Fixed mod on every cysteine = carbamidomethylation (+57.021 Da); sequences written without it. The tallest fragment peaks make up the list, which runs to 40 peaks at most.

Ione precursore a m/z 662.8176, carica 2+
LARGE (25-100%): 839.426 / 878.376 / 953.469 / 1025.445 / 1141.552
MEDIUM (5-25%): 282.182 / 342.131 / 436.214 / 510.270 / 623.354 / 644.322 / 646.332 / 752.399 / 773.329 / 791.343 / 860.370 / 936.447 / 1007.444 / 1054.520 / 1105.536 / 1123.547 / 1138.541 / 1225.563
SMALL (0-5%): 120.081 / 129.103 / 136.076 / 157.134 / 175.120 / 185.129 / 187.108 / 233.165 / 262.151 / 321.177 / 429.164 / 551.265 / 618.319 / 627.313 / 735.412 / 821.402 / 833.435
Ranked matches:
1. VSIFSEPEDSSK, probability 99%
Mods: none | Elemental formula: C57H89N13O23 | Backbone bonds with an ion: 6 of 11 | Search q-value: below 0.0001 | Neutral mass: 1323.621 Da | Order not shown by the fragments: E6-D9, S10-K12
Assigned peaks: 120.08: imm(F), 129.10: y1-H2O, 187.11: b2, 282.18: b3-H2O, 321.18: y3, 342.13: int(PED), 429.16: int(PEDS), 773.33: y7-H2O, 791.34: y7, 860.37: y8-H2O, 878.38: y8, 1007.44: y9-H2O, 1025.45: y9, 1225.56: y11
Probably mixed in: AISTNSELSTFR (2+, m/z 663.34): 175.12: y1, 185.13: b2, 510.27: y4, 623.35: y5, 752.40: y6, 839.43: y7, 953.47: y8, 1054.52: y9, 1141.55: y10

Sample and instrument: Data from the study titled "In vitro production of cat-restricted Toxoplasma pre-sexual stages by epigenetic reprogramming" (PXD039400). The study covers Homo sapiens and Toxoplasma gondii RH. Sample conditions: strain: RH AP2XII-1 mAID / AP2XI-2 mAID; material: infected human foreskin fibroblast cells; genotype: AP2XII-1 and AP2XI-2 conditional double knockdown (auxin-inducible degron); treatment: indole-3-acetic acid (AP2 depletion); time: 48 h; medium: DMEM with 10% fetal bovine serum. Digestion was done with trypsin. The spectra were recorded on Q Exactive HF.